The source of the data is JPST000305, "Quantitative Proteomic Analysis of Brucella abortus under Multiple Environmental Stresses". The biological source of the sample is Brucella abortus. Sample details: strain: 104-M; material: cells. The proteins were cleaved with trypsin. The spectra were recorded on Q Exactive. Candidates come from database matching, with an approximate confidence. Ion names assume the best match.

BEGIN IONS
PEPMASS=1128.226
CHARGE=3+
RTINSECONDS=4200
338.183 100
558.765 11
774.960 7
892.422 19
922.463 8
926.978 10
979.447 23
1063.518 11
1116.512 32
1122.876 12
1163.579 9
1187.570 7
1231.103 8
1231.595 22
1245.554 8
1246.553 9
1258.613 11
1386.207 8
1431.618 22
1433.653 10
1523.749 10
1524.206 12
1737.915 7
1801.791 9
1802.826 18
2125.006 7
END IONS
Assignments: 338.183 y2, 892.422 y6, 979.447 y7, 1116.512 y8, 1245.554 y9, 1431.618 y10, 1801.791 y14, 2125.006 y17, 1231.103 y21²⁺, 922.463 b9, 558.765 b11²⁺, 1187.570 b12, 1258.613 b13, 1737.915 b18, 926.978 b19²⁺, 1231.595 y21²⁺+i, 1246.553 y9+i
Best hit: TPNGENPLVHGAAPILGVDVWEHSYYIDYR, probability 90%
PTMs: none | Chemical formula: C155H224N40O46 | Cleavages seen: 13 of 29 | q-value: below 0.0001